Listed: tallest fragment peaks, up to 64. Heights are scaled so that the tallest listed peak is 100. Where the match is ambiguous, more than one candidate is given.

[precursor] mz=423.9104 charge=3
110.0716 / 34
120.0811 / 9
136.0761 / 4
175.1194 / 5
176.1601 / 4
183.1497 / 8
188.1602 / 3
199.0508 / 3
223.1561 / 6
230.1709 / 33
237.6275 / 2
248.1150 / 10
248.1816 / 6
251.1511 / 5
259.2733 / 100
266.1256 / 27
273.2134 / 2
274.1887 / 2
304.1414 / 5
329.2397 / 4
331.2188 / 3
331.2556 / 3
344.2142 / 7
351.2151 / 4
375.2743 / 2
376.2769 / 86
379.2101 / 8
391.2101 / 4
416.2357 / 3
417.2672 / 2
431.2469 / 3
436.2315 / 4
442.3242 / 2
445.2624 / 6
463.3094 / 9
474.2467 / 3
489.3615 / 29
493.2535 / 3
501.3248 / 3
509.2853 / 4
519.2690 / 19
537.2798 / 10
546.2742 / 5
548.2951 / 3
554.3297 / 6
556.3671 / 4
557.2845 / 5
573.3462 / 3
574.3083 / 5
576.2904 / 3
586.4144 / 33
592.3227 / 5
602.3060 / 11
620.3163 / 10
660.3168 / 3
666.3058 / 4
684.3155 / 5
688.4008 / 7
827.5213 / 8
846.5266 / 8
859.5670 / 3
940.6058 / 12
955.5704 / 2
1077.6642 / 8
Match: GAHIGTM[Oxidation]PLK[TMT6plex]
Est. probability: 0.99
Modifications: oxidation on M7 and a TMT 6/10/11-plex tag on K10; Molecular formula: C53[13C]4H97N14[15N]O15S; Theoretical neutral mass: 1268.7114 Da; Mass error: -1.6 ppm; Share of listed intensity explained: 56%; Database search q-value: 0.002; Source protein: Transaldolase (tal, P19669); Precursor neutral mass: 1268.709 Da; Order taken from the database: G1-H3
Annotation: imm H 110.0716 | internal HI-CO 223.1561 | cleaved tag 230.1709 | b3-H2O 248.1150 | internal HI 251.1511 | b3 266.1256 | a4 351.2151 | y1 376.2769 | b4 379.2101 | b5 436.2315 | y2 489.3615 | a6 509.2853 | b6-H2O 519.2690 | b6 537.2798 | y3 586.4144 | b7-CH4SO 620.3163 | b7-H2O 666.3058 | b7 684.3155 | y6-CH4SO 827.5213 | y7-CH4SO 940.6058 | y8-CH4SO 1077.6642

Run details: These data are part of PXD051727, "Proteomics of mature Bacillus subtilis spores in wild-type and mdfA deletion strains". Species of origin: Bacillus subtilis PY79. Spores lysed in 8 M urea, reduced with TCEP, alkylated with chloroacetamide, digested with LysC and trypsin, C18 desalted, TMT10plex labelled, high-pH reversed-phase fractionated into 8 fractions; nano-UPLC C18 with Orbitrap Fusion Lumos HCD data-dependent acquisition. Recorded for this sample: strain: PY79; material: mature spores; extract: high pH reversed-phase peptide fraction; fraction: 3. Peptides were produced with trypsin as the protease.